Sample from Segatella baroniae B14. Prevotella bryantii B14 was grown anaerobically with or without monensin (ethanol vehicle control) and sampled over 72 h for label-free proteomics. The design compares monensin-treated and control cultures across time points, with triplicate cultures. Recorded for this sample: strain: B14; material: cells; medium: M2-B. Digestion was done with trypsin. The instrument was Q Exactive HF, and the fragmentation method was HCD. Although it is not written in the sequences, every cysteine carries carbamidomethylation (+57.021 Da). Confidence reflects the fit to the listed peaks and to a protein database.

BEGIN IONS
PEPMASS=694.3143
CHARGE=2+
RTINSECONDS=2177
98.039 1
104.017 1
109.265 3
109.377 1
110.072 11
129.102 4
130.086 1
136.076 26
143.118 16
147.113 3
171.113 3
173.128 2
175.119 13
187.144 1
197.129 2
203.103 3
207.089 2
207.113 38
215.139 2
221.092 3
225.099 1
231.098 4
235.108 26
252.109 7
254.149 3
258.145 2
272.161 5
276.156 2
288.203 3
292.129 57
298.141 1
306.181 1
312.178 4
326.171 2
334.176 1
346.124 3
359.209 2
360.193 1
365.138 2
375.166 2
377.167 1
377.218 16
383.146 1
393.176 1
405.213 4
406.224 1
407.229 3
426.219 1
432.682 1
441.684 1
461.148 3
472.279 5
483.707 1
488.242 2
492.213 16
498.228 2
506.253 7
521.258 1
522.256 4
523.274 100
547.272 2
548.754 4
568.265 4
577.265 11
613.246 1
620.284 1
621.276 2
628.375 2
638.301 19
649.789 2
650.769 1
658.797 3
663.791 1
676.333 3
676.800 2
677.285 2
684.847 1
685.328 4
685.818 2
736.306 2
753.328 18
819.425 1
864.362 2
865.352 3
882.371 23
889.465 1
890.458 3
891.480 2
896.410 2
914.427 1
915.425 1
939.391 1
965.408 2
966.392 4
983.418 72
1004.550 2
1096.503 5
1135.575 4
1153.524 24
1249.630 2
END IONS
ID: AYGITEDDPNHR
Conf.: confident
Mods: none | Theoretical neutral mass: 1386.6164 Da | Explained intensity: 84% | Backbone bonds with an ion: 11 of 11 | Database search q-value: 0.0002 | Taxon: Segatella baroniae | Residues the ladder does not order: none
Marked peaks: y(4) at 523.27, y(8) at 983.42, b(3) at 292.13, a(2) at 207.11, Imm-Y at 136.08, b(2) at 235.11, y(10) at 1153.52, y(7) at 882.37, y(5) at 638.30, y(6) at 753.33, a(4) at 377.22, GI-CO internal at 143.12, y(8)++ at 492.21, y(1) at 175.12, Imm-H at 110.07, y(10)++ at 577.27, NH internal at 252.11, GIT internal at 272.16, y(9) at 1096.50, TE internal at 231.10, y(10)-H2O++ at 568.27, y(8)-NH3 at 966.39, y(2) at 312.18, b(4) at 405.21, y(9)++ at 548.75, y(11)++ at 658.80, GI internal at 171.11, TEDD internal at 461.15, GIT-H2O internal at 254.15, TED internal at 346.12, YG internal at 221.09, b(8) at 865.35, TE-CO internal at 203.10, y(8)-H2O at 965.41, IT-H2O internal at 197.13, y(7)-H2O at 864.36, IT internal at 215.14, y(6)-NH3 at 736.31, y(11)-H2O++ at 649.79, y(5)-NH3 at 621.28, y(7)++ at 441.68, y(6)++ at 377.17, y(7)-H2O++ at 432.68, y(3) at 426.22, y(5)-H2O at 620.28, IT-CO internal at 187.14, YGI internal at 334.18